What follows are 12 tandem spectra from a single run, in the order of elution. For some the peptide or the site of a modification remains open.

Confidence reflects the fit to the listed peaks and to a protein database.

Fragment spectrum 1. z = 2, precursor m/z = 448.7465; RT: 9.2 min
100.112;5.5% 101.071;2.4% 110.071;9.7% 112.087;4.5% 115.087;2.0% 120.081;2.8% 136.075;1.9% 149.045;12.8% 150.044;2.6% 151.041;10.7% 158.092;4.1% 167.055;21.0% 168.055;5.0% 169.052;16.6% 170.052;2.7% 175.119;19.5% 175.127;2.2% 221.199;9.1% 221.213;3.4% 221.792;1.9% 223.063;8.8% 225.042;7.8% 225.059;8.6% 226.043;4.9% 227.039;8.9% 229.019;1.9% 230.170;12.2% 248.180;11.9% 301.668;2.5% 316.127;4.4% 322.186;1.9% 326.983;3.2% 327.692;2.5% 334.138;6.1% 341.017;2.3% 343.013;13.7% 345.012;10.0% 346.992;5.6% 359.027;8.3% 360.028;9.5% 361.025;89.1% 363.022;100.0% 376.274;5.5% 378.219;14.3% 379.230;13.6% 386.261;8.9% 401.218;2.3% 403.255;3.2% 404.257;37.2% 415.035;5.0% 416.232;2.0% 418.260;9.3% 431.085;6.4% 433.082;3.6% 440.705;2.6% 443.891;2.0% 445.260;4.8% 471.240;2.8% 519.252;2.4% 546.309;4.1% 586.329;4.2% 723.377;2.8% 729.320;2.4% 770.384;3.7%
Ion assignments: none
ID: no confident match
Precursor neutral mass: 895.478 Da

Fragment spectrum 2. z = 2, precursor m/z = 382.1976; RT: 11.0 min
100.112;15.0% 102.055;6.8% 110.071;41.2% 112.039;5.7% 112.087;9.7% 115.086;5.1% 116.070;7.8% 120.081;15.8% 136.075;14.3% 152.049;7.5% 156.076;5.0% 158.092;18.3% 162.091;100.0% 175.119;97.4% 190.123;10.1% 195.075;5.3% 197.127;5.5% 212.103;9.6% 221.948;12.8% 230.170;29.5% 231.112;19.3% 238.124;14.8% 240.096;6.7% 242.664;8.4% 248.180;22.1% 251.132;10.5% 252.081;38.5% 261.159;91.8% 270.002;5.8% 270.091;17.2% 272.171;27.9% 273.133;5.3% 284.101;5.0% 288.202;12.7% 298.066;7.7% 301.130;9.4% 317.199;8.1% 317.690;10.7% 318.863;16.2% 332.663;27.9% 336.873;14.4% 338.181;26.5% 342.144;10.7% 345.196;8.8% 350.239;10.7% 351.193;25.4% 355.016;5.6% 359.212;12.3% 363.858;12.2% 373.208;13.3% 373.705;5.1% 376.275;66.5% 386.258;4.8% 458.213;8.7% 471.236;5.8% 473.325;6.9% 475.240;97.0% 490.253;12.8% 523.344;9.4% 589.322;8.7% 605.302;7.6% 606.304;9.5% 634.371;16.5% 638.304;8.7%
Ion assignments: none
ID: not identified
Precursor neutral mass: 762.381 Da

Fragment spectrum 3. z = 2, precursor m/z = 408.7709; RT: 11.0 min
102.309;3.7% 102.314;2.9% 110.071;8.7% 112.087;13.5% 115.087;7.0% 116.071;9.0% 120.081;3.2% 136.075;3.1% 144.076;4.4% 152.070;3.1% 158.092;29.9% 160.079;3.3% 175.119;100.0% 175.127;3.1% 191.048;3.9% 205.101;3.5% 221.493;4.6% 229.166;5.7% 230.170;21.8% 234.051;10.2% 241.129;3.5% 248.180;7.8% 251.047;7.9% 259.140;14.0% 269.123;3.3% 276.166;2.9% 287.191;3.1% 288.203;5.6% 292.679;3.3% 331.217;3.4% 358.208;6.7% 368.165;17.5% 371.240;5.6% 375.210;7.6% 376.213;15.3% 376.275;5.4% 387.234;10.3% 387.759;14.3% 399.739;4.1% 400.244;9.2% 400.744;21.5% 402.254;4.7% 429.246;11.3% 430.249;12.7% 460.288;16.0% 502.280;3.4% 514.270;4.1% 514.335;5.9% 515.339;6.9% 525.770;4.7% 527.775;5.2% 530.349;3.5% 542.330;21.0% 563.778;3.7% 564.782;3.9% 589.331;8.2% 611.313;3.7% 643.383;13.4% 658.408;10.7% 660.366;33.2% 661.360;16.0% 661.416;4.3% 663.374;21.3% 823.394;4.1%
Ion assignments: none
ID: unidentified
Precursor neutral mass: 815.527 Da

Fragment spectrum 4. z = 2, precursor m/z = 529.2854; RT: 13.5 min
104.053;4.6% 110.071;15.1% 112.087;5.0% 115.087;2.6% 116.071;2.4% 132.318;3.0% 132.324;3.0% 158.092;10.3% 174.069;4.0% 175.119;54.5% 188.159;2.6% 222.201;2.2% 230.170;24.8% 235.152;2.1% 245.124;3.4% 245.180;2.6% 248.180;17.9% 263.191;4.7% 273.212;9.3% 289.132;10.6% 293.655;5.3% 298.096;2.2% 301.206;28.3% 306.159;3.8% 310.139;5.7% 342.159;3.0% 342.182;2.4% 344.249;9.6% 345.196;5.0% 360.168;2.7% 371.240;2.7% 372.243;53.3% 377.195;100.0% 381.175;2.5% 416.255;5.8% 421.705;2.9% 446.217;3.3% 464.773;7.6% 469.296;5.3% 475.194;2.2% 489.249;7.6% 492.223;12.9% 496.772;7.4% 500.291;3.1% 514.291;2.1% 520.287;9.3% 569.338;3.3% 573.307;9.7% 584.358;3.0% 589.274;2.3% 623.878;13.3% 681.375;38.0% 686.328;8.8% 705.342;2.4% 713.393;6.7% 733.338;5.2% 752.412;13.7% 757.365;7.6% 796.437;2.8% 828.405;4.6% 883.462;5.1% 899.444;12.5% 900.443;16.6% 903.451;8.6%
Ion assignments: none
ID: unknown
Precursor neutral mass: 1056.556 Da

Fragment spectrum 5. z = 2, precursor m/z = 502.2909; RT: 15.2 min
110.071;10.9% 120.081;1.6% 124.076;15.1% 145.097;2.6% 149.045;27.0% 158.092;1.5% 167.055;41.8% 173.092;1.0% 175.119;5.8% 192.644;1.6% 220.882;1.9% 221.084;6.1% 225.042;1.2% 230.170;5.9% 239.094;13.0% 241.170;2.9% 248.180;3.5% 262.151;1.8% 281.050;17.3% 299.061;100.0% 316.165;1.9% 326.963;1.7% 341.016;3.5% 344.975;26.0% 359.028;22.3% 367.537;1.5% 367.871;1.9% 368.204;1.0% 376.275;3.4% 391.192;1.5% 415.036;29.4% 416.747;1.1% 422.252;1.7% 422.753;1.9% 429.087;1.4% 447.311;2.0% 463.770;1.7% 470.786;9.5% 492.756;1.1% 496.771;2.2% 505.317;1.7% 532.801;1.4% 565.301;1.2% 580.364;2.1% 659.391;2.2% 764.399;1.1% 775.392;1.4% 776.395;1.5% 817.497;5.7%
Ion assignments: none
ID: not identified
Precursor neutral mass: 1002.567 Da

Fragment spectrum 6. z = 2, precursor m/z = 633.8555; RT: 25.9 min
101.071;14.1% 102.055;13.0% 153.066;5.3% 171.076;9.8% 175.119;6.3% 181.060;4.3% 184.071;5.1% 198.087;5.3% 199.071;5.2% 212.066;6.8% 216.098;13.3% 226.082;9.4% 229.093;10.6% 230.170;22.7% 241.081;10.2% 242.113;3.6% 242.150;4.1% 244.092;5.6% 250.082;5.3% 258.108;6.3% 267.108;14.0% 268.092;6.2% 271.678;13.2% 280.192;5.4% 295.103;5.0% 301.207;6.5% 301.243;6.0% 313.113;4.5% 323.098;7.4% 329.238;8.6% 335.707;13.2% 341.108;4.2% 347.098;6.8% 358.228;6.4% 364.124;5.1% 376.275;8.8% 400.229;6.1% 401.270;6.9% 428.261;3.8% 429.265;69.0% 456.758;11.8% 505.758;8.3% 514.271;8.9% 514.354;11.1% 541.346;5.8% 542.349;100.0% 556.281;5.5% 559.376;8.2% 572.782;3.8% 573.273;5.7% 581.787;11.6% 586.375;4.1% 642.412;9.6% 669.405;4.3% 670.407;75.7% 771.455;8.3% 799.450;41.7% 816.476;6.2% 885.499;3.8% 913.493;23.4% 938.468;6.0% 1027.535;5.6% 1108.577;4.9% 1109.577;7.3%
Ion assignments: {"imm Q": 101.071, "y1": 175.119, "whole tag": 230.170, "a1": 301.243, "b1": 329.238, "b4": 586.375, "y9": 938.468}
ID: (+229.16)-VTGVFSGQSR (toss-up, 40%) or other (toss-up, 60%)
Precursor neutral mass: 1265.696 Da

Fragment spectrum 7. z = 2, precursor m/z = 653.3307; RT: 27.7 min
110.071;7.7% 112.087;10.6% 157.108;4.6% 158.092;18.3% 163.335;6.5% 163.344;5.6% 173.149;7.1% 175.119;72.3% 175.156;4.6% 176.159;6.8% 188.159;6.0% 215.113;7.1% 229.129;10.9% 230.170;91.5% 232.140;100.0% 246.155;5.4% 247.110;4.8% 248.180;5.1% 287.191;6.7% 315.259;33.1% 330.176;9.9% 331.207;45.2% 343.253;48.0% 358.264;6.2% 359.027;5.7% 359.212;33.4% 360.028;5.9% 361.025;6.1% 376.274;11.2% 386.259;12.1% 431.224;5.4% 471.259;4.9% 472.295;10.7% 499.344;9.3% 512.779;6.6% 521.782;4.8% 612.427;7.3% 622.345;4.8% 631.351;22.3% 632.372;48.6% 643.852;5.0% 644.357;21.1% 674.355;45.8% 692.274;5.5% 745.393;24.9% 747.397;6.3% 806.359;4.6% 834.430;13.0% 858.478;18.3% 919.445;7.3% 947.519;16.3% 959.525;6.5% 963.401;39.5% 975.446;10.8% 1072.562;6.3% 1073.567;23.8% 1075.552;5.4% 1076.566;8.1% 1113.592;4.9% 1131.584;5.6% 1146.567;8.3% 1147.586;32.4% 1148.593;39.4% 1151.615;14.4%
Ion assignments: {"imm R-NH3": 112.087, "y1-H2O": 157.108, "y1-NH3": 158.092, "y1": 175.119, "whole tag": 230.170, "a1": 315.259, "y3": 331.207, "b1": 343.253, "y8": 963.401, "b6": 975.446}
ID: (+229.16)-IPC(+57.02)EMDGVR (long shot, 35%) or other (likely, 65%)
Precursor neutral mass: 1304.647 Da
Probable second peptide in the scan: (+229.16)-ELSDALTTAR [z=2] - y2 246.155, b2 472.295, y6 632.372, b4 674.355, b5 745.393, y7 747.397, y8 834.430, b6 858.478, y9 947.519, b7 959.525

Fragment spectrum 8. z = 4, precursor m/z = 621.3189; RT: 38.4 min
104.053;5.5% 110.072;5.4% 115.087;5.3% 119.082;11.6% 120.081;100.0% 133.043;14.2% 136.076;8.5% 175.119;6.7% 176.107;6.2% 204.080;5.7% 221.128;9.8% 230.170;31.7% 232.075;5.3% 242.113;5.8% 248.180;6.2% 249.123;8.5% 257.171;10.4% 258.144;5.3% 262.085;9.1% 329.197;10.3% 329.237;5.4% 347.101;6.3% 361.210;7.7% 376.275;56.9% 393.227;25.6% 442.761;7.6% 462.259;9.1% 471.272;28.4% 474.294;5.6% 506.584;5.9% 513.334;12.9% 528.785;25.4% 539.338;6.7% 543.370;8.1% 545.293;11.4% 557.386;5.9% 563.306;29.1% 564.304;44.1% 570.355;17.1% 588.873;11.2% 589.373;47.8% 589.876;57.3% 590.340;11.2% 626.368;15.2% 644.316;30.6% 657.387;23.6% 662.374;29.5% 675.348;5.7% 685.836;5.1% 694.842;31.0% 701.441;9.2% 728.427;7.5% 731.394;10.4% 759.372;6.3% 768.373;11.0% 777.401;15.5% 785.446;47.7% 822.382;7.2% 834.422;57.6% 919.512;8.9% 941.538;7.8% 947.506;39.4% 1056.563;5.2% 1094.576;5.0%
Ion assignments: none
ID: unidentified
Precursor neutral mass: 2481.246 Da

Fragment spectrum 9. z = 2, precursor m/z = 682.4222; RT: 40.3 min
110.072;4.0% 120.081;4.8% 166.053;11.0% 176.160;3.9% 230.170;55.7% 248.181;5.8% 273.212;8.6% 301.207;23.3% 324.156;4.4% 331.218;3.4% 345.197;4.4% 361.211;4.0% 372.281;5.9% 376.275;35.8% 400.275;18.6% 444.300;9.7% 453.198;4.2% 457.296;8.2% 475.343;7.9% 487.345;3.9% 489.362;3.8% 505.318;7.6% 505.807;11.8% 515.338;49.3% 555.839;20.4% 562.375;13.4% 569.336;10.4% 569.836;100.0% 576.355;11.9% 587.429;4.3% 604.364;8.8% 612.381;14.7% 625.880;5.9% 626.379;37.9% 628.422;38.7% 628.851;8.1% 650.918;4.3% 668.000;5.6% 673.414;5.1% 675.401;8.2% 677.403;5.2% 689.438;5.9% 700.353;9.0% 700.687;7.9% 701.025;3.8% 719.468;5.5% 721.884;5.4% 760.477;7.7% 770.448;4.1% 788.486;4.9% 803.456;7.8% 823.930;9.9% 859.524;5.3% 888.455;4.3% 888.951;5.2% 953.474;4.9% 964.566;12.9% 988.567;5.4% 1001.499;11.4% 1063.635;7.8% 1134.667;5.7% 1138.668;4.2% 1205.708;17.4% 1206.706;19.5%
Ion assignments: {"whole tag": 230.170, "b1": 361.211, "y1": 376.275, "y2": 475.343, "y3": 562.375, "p-H2O++": 673.414, "b7": 988.567}
ID: (+229.16)-MLTLNSVK(+229.16) (toss-up, 45%) or (+229.16)-AVAFGEALK(+229.16) (long shot, 10%) or other (toss-up, 45%)
Another sequence also explains some of the peaks.
Precursor neutral mass: 1362.830 Da

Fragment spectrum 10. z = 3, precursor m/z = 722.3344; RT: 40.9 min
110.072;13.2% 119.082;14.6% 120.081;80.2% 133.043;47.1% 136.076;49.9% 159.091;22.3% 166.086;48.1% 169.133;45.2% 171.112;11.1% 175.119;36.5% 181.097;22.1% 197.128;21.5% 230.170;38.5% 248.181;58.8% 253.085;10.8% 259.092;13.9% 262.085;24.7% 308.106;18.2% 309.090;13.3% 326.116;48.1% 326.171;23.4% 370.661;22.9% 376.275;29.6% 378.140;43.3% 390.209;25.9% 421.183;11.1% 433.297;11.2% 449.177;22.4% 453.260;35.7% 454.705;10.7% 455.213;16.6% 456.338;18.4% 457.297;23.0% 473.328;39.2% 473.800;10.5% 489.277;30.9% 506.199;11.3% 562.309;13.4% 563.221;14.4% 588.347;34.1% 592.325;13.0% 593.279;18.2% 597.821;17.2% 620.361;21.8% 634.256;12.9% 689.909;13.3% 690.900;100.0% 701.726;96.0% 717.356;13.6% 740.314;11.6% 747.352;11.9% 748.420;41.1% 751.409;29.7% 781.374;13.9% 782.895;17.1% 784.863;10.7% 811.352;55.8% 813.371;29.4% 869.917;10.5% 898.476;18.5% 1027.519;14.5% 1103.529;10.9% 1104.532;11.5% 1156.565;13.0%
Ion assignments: none
ID: unidentified
Precursor neutral mass: 2163.981 Da

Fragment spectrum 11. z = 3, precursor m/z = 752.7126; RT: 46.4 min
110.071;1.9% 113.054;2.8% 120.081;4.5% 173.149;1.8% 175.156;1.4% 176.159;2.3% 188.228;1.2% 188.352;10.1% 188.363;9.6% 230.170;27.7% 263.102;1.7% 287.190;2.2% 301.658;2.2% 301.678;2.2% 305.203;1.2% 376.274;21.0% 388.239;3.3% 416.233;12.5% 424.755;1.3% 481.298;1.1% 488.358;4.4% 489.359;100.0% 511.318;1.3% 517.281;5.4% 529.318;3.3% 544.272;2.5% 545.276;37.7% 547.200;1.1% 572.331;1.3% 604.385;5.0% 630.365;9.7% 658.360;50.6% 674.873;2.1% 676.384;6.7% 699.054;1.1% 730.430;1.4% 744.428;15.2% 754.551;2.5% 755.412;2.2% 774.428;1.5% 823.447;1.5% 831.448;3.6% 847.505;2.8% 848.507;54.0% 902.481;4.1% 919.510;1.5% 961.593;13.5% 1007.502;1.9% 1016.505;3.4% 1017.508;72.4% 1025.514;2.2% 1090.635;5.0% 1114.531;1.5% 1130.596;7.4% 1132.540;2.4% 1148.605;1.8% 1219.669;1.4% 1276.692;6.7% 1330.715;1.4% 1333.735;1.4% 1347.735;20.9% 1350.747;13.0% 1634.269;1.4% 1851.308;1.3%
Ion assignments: {"imm H": 110.071, "imm F": 120.081, "whole tag": 230.170, "b1": 287.190, "a2": 388.239, "b2": 416.233, "b3": 529.318, "y4": 572.331, "b4": 676.384, "y6": 774.428, "b5": 823.447, "y7": 831.448, "b7-H2O": 1007.502, "y9": 1017.508, "b7": 1025.514, "y10-H2O": 1114.531, "y10": 1132.540}
ID: (+229.16)-GEIFFDSVDGEGTTFHIR (near certain, 99%)
Matched intensity: 25%
Precursor neutral mass: 2255.116 Da
Probable second peptide in the scan: (+229.16)-GEELPFDLK(+229.16) [z=2] - y1 376.274, y2 489.359, b3 545.276, y3 604.385, b4 658.360, b5 755.412, y5 848.507, b6 902.481, y6 961.593, y7 1090.635, b8 1130.596, y8 1219.669

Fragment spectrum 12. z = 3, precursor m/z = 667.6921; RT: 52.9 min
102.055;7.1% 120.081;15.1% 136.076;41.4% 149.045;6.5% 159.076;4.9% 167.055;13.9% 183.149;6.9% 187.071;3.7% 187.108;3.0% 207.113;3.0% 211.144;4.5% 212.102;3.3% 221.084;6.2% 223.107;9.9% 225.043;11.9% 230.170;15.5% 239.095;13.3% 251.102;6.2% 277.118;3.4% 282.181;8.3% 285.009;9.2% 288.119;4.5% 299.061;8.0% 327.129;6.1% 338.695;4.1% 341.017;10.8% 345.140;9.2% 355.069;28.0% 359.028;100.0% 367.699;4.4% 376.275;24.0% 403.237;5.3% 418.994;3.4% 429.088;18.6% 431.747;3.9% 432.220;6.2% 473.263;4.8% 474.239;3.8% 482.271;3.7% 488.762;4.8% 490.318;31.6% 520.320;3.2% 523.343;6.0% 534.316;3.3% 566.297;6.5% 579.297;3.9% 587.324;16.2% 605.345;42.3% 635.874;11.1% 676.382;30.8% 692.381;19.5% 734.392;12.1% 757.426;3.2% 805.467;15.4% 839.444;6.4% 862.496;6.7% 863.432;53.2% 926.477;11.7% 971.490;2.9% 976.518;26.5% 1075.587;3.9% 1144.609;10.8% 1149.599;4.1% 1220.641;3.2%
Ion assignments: none
ID: no reliable match
Precursor neutral mass: 2000.054 Da

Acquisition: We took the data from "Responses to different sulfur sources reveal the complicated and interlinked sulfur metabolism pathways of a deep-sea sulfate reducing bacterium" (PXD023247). Source species: Oceanidesulfovibrio marinus. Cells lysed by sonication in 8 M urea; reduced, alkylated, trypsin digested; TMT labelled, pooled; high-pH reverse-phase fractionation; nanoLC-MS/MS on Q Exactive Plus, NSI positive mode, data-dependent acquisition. Sample details: run type: fraction series; strain: CS1; material: cells. For digestion, trypsin was used. The instrument was Q Exactive Plus, and the fragmentation method was HCD.